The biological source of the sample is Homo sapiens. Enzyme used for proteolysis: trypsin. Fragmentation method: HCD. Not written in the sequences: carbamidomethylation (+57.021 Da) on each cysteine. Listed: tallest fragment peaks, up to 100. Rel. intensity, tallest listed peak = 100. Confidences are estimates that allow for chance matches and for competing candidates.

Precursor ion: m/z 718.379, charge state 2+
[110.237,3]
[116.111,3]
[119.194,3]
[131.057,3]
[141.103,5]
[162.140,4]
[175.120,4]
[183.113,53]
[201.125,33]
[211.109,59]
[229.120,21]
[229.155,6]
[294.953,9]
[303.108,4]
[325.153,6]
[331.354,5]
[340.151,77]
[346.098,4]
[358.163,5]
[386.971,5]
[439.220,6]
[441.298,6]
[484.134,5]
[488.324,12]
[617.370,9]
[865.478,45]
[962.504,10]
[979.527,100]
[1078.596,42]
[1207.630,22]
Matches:
  [Acetyl]-SVEVNFTESLLR (confident)
Formula: C63H102N16O22
Calculated mass: 1434.7355 Da
Share of listed intensity explained: 78%
Bonds covered: 7 of 11
Protein's organism: Homo sapiens
Precursor neutral mass: 1434.743 Da
Residues the ladder does not order: S1-V2, F6-T7, S9-L11
Assigned peaks: y1 175.12 | a2 201.13 | b2-H2O 211.11 | b2 229.12 | b3-H2O 340.15 | b3 358.16 | b4-H2O 439.22 | y4 488.32 | y5 617.37 | y7 865.48 | y8-NH3 962.50 | y8 979.53 | y9 1078.60 | y10 1207.63